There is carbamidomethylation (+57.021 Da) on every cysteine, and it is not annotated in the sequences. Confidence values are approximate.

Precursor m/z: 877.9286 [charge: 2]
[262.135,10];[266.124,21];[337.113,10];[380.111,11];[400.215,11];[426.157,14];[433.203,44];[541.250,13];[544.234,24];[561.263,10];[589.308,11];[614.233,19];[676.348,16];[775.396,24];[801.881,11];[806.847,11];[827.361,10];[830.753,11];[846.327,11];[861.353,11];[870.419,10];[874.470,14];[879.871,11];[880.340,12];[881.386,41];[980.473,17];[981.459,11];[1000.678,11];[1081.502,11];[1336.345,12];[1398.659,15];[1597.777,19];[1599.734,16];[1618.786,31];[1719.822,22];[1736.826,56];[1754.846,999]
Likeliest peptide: HQCTSGPIVTLQGNDK
Confidence: confident
PTMs: only the fixed ones
Chemical formula: C72H119N23O26S
Share of listed intensity explained: 78%
Species: Mus musculus
Stretches of unproven order: H1-Q2, T4-S5, G6-I8, G13-N14, D15-K16
Identified fragments: {"y2": 262.14, "y4": 433.20, "y5": 561.26, "y7": 775.40, "y8": 874.47, "b2": 266.12, "b3": 426.16, "b5": 614.23, "b8": 881.39, "b9": 980.47, "b10": 1081.50, "b10^2": 541.25, "y5-NH3": 544.23, "precursor": 1754.85}

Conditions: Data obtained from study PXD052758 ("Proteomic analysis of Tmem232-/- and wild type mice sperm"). Derived from Mus musculus. Conditions of this sample: material: sperm from caudal epididymis; time: 8 weeks old; multiplexed genotypes: Tmem232 knockout and wild type. Proteolysis: trypsin. The instrument used was timsTOF Pro. These are deconvoluted peaks, so an ion of higher charge, the precursor included, can appear at its 1+ m/z.